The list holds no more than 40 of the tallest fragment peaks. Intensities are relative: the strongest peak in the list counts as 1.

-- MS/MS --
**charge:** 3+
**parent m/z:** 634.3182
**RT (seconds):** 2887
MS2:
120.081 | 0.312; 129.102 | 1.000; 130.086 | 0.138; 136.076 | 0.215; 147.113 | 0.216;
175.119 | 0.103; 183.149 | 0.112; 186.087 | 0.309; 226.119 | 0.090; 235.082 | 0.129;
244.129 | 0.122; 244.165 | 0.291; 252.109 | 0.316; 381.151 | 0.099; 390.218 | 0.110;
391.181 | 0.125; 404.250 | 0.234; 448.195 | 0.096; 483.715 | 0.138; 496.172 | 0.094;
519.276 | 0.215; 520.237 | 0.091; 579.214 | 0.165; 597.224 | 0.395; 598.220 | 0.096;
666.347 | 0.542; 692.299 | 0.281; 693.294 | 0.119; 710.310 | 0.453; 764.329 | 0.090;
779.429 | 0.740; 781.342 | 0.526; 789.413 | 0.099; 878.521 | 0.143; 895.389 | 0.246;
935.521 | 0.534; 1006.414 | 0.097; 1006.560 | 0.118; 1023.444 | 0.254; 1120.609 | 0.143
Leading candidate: NHEDTLANAGVLFDKEK
Estimated probability: 0.99
Other candidates: none close
Modifications: none
Precursor error: +0.1 ppm
Intensity explained: 88%
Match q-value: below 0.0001
Protein: Zinc finger protein 536 (ZNF536, O15090)
Order not fixed by the main ion series: N1-H2, K15-E16
Annotated peaks:
ion	m/z
immonium F	120.081
y1-H2O	129.102
y1-NH3	130.086
y1	147.113
internal-AN	186.087
b2-NH3	235.082
internal-DK	244.129
b2	252.109
b3	381.151
y6 2+	390.218
b7 2+	391.181
y3	404.250
b8 2+	448.195
b9 2+	483.715
b4	496.172
y4	519.276
internal-FDKE	520.237
b5-H2O	579.214
b5	597.224
y5	666.347
b6-H2O	692.299
b6-NH3	693.294
b6	710.310
b7-NH3	764.329
y6	779.429
b7	781.342
b8	895.389
y8	935.521
b10-NH3	1006.414
y9	1006.560
b10	1023.444
y10	1120.609

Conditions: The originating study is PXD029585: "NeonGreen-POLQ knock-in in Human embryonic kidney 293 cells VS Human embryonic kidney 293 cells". Sample: Homo sapiens. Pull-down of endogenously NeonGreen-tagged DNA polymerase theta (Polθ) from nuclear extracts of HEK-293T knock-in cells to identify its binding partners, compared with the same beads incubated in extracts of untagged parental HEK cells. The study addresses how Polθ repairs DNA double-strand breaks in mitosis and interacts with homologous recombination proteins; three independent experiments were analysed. Protease used: trypsin. Precursors were fragmented using HCD; instrument: Orbitrap Exploris 480.